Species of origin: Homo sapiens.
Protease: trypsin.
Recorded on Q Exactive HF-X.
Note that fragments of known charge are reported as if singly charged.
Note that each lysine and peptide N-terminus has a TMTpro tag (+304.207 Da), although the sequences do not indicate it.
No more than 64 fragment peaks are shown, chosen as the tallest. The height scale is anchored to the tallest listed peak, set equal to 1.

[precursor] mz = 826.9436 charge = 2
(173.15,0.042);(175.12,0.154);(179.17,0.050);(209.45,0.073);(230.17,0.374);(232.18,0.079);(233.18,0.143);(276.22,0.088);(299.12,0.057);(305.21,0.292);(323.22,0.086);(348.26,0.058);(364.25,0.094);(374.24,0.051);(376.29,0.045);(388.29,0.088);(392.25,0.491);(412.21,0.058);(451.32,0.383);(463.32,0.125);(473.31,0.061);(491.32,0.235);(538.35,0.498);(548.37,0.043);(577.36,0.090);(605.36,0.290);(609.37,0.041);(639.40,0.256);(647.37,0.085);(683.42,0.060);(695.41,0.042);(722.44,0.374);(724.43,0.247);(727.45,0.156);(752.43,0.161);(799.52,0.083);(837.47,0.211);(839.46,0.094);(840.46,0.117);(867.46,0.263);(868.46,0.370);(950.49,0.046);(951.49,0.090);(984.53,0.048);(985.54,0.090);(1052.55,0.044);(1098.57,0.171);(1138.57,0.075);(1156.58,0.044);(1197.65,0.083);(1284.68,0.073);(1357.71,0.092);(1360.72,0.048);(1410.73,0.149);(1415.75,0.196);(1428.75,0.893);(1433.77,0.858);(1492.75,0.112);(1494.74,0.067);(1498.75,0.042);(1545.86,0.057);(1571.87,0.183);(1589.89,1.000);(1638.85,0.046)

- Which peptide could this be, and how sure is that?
  #1 SVNFDM[Oxidation]TSK	very strong, 99%

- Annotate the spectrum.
  538.35,y2
392.25,b1
451.32,y1
722.44,y4-CH4SO
305.21,whole tag
605.36,b3
867.46,b5
639.40,y3
724.43,a4
491.32,b2
837.47,y5-CH4SO
1098.57,y7-CH4SO
752.43,b4
463.32,a2
839.46,a5
364.25,a1
577.36,a3
1197.65,y8-CH4SO
1138.57,b8-CH4SO
473.31,b2-H2O
984.53,y6-CH4SO
950.49,b6-CH4SO